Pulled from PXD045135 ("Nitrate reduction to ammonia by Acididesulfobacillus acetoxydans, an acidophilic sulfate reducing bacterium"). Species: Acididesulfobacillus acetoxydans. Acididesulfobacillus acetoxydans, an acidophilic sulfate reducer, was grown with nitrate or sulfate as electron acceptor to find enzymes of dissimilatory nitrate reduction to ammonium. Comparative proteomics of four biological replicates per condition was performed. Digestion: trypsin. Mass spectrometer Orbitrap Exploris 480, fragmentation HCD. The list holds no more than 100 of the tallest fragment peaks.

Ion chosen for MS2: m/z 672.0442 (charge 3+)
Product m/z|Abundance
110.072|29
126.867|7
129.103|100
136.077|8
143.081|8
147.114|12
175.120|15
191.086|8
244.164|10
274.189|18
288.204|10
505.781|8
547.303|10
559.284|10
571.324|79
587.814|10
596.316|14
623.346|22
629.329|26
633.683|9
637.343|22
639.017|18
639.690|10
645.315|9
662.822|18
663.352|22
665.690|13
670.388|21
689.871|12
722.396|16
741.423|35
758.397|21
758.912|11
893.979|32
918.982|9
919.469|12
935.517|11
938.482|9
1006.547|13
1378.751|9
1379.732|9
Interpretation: VKGTLHWVSAGHAVPAEVR - firm
Modifications: none
Elemental formula: C91H144N28O24
Mass error: +9.9 ppm
Bonds covered: 11 of 18
From protein: Glutamine--tRNA ligase (glnS, A0A8S0VX68)
Residues: 464-482
Taxon: Acididesulfobacillus acetoxydans
Measured neutral mass: 2013.111 Da
Residues the ladder does not order: G3-L5, W7-S9, G11-H12, P15-E17
Identified fragments:
y5 571.324
y7 741.423
y17^2 893.979
imm(H) 110.072
b12^2 637.343
y14^2 758.397
y6 670.388
y2 274.189
y18^3 639.017
b14^2 722.396
y1 175.120
y17^3 596.316
y10 1006.547
y13^2 689.871
y9 935.517
y12-H2O^2 587.814